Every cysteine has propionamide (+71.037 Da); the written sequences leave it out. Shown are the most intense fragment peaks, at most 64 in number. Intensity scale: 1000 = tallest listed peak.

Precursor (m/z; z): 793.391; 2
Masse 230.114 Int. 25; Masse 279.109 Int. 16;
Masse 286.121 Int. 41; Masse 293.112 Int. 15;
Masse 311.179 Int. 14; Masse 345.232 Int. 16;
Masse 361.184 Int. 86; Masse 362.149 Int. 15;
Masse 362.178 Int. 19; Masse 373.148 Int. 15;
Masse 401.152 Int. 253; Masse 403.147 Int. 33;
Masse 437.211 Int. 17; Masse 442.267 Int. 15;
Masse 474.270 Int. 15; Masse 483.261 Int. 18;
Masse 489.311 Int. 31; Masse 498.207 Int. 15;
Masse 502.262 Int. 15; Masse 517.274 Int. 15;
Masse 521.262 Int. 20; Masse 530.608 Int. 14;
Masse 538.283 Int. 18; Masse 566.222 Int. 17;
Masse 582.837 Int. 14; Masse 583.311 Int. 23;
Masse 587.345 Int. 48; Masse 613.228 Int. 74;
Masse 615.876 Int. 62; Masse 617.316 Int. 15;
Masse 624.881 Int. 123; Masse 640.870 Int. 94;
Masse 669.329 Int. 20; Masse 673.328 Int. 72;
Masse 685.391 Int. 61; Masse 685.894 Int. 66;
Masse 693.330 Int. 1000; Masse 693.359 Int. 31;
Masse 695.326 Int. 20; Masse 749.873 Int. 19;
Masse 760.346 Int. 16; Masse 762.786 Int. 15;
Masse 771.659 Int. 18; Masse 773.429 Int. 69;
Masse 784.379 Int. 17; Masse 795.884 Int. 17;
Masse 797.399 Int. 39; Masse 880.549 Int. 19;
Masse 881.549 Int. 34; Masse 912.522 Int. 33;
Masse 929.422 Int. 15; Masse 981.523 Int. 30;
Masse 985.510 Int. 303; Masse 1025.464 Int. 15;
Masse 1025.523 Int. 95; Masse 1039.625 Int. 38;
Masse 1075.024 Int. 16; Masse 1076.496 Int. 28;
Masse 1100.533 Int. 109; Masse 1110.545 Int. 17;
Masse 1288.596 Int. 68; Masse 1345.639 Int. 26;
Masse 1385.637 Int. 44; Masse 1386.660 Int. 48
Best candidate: SLPGMDPDWLIGER, firm, 99%
Modifications: none
Theoretical neutral mass: 1584.7606 Da
Matched intensity: 52%
Taxon: Homo sapiens
Observed mass: 1584.767 Da
Stretches of unproven order: G4-M5, P7-D8, G12-R14
Fragment annotation: 361.184: y3 | 474.270: y4 | 587.345: y5 | 773.429: y6 | 985.510: y8 | 1100.533: y9 | 1288.596: y11 | 1385.637: y12 | 693.330: y12^2 | 749.873: y13^2 | 784.379: prec-H2O^2 | 286.121: int. PGM | 613.228: int. PGMDPD

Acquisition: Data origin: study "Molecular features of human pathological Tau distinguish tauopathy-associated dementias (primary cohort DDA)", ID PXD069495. The biological source of the sample is Homo sapiens. Experimental condition: material: cerebral cortex; clinical group: chronic traumatic encephalopathy; extract: sarkosyl-insoluble fraction. Enzymatic digestion was performed using trypsin. Tandem mass spectra were obtained on timsTOF Pro.